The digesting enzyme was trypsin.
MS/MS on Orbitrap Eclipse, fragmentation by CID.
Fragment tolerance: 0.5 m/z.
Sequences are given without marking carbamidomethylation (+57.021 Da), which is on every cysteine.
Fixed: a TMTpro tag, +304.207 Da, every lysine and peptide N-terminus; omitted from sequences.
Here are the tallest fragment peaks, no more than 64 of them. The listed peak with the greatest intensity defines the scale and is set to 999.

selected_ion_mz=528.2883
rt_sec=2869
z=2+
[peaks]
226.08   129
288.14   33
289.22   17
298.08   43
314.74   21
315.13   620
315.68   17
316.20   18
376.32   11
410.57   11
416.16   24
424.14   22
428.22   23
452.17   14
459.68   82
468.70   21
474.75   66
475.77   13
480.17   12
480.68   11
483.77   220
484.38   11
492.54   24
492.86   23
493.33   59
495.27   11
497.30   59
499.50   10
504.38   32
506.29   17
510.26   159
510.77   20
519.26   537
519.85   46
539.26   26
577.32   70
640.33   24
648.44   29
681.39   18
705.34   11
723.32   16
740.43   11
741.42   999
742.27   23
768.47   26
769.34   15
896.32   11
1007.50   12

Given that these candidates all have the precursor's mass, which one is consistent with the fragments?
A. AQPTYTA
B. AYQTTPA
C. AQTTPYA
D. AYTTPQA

Option D.

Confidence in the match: 90%
Fragment assignments: 741.42 (b_4); 315.13 (y_3); 519.26 (precursor-H2O 2+); 298.08 (y_3-NH3); 539.26 (b_2); 416.16 (y_4); 640.33 (b_3); 742.27 (b_4 isotope)